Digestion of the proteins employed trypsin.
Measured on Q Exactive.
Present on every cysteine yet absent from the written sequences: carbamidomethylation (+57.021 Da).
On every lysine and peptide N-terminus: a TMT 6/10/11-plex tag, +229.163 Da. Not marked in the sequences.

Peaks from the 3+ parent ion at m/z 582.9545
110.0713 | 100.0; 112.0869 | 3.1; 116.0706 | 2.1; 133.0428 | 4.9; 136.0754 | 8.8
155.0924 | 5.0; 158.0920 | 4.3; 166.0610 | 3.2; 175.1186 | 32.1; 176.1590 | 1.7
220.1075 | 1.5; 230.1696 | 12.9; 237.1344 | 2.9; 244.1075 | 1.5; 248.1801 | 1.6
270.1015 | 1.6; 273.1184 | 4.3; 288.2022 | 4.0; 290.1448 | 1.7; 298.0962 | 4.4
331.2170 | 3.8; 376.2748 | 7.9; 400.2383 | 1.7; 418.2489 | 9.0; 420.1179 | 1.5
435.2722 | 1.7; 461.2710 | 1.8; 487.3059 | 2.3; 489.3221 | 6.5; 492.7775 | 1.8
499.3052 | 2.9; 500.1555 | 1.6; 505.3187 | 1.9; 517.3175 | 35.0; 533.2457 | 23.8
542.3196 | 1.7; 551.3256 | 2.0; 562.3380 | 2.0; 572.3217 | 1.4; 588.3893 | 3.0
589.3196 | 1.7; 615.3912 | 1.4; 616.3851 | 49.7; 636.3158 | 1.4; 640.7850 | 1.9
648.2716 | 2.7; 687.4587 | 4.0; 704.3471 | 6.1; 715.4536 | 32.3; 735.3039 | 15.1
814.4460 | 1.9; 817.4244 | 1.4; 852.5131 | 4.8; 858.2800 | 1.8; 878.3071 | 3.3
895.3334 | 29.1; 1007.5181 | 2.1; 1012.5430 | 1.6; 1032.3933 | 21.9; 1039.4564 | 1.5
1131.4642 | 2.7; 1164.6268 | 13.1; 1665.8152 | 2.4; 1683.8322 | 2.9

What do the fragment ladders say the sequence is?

The 3+ precursor ion, m/z 582.9545, has neutral mass 1745.842 Da.

From the C-terminus, the y series, with water plus one proton (19.018) as its origin:
y1 175.1186: +156.1008 = R
y2 290.1448: +115.0262 = D
y4 533.2457: +243.1009 = possibly D + Q, or E + N, or G + W (order not shown)
y5 648.2716: +115.0259 = D
y6 735.3039: +87.0323 = S
y7 895.3334: +160.0295 = C(+57.02)
y8 1032.3933: +137.0599 = H
y9 1131.4642: +99.0709 = V
Between the last y ion and the whole peptide (MH+): 615.38 = a stretch that the mass alone does not identify

Here is the b series, read from the N-terminus and starting from a proton (1.007):
b1 331.2170: +330.2097 = T with the terminal +229.16
b2 418.2489: +87.0319 = S
b3 517.3175: +99.0686 = V
b4 616.3851: +99.0676 = V
b5 715.4536: +99.0685 = V
b6 852.5131: +137.0595 = H
b7 1012.5430: +160.0299 = C(+57.02)

Partial sequence: TSVVVHCSD{243.1009}DR.

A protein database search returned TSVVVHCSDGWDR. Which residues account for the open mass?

GW weighs 243.101, for the gap of 243.1009.
Whole peptide: calculated 1745.836 Da, measured 1745.842.

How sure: very high
Peak annotations: 175.1186 -> y1; 290.1448 -> y2; 533.2457 -> y4; 648.2716 -> y5; 735.3039 -> y6; 895.3334 -> y7; 1032.3933 -> y8; 1131.4642 -> y9; 331.2170 -> b1; 418.2489 -> b2; 517.3175 -> b3; 616.3851 -> b4; 715.4536 -> b5; 852.5131 -> b6; 1012.5430 -> b7; 636.3158 -> b10(2+); 158.0920 -> y1-NH3; 273.1184 -> y2-NH3; 878.3071 -> y7-NH3; 400.2383 -> b2-H2O; 499.3052 -> b3-H2O; 489.3221 -> a3; 588.3893 -> a4; 687.4587 -> a5; 237.1344 -> internal-VH; 244.1075 -> internal-GW; 270.1015 -> internal-HC-CO; 298.0962 -> internal-HC; 420.1179 -> internal-CSDG; 435.2722 -> internal-VVVH; 500.1555 -> internal-HCSD; 110.0713 -> Imm-H; 112.0869 -> Imm-R-NH3; 133.0428 -> Imm-C(cam); 230.1696 -> tag ion